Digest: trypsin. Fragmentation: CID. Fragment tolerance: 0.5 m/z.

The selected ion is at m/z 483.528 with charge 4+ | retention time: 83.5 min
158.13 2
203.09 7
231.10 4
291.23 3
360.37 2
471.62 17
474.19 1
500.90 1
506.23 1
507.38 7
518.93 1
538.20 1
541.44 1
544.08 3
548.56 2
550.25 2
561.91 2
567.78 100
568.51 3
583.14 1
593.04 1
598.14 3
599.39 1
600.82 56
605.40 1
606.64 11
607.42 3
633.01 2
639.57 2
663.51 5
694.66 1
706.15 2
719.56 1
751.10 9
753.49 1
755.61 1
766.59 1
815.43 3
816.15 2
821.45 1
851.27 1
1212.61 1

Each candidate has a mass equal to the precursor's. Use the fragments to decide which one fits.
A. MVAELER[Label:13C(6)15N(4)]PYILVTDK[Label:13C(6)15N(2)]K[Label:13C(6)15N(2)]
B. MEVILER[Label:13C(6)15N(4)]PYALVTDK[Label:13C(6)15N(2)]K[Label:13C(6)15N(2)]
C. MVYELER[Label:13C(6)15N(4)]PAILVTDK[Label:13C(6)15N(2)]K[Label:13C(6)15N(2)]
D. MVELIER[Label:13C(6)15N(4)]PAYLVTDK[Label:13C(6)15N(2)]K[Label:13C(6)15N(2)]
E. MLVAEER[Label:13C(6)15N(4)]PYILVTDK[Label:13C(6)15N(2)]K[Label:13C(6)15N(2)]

A, sequence MVAELER[Label:13C(6)15N(4)]PYILVTDK[Label:13C(6)15N(2)]K[Label:13C(6)15N(2)]. Matched fragment ions of the b and y series: 19 for A, 10 for B, 15 for C, 13 for D and 14 for E.

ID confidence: 0.99
Annotation: 203.09: a2, 231.10: b2, 291.23: y2, 360.37: y6²⁺, 507.38: y4, 550.25: b9²⁺, 567.78: y14³⁺, 600.82: y15³⁺, 606.64: y5 or b10²⁺, 663.51: b11²⁺, 751.10: y12²⁺, 1212.61: b10